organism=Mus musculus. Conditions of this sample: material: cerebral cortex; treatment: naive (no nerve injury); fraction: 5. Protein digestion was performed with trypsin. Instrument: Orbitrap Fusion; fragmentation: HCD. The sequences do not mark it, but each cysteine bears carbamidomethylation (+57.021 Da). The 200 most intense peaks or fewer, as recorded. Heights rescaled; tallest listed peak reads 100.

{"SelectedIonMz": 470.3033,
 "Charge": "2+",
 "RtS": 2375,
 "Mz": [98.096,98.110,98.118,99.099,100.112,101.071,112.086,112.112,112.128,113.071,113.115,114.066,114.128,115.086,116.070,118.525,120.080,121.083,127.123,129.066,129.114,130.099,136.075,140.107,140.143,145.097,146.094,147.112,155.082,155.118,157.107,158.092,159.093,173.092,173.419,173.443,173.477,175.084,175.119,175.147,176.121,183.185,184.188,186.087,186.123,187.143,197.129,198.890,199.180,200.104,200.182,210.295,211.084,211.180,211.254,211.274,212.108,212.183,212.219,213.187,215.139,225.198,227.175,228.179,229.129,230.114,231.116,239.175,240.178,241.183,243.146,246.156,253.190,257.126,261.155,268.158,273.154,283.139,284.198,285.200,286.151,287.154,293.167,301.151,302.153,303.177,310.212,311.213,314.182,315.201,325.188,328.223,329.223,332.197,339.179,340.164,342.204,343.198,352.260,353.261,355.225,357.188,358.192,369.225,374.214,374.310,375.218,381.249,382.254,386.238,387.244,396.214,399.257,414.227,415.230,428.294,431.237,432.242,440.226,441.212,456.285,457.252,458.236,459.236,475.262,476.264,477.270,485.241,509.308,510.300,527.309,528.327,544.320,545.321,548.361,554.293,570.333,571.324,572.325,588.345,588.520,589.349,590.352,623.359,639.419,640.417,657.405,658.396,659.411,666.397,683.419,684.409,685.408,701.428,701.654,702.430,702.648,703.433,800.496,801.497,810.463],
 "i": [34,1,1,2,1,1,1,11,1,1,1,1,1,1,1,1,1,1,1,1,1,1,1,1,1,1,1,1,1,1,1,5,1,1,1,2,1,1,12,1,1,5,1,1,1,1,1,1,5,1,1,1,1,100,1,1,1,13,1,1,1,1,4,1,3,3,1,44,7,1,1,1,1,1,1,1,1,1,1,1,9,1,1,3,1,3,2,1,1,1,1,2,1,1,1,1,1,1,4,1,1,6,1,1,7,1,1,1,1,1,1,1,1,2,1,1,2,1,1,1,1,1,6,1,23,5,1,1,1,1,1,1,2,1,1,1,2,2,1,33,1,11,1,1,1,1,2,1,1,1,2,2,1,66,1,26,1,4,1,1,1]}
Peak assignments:
ion	m/z
y1	175.119
y2	246.156
y3	303.177
y4	374.214
y5	475.262
y6	588.345
y7	701.428
y8	800.496
b1	140.107
b2	239.175
b3	352.260
y1-H2O	157.107
y1-NH3	158.092
y2-NH3	229.129
y3-NH3	286.151
y4-NH3	357.188
y5-H2O	457.252
y5-NH3	458.236
y6-H2O	570.333
y6-NH3	571.324
y7-H2O	683.419
y7-NH3	684.409
a1	112.112
a2	211.180
internal-AG-CO	101.071
internal-AG	129.066
internal-TA-CO	145.097
internal-TA-H2O	155.082
internal-TA	173.092
internal-IT-CO	187.143
internal-IT-H2O	197.129
internal-II-CO	199.180
internal-AGA	200.104
internal-IT	215.139
internal-II	227.175
internal-TAG	230.114
internal-TAGA	301.151
internal-IIT-H2O	310.212
internal-IIT	328.223
internal-ITAG	343.198
internal-IITA	399.257
imm. R-NH3	112.086
imm. R	129.114
a1 isotope	113.115
y1 isotope	176.121
internal-II-CO isotope	200.182
internal-II isotope	228.179
internal-TAG isotope	231.116
b2 isotope	240.178
b2 2nd isotope	241.183
y3-NH3 isotope	287.154
internal-TAGA isotope	302.153
internal-IIT-H2O isotope	311.213
b3 isotope	353.261
y4-NH3 isotope	358.192
y4 isotope	375.218
y5-NH3 isotope	459.236
y5 isotope	476.264
y5 2nd isotope	477.270
y6-NH3 isotope	572.325
y6 isotope	589.349
y6 2nd isotope	590.352
y7-NH3 isotope	685.408
y7 isotope	702.430
y7 2nd isotope	703.433
y8 isotope	801.497
Ranked matches:
* [Delta:H(2)C(2)]-LVIITAGAR - good
Calculated mass: 938.5913 Da
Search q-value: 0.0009
Measured neutral mass: 938.592 Da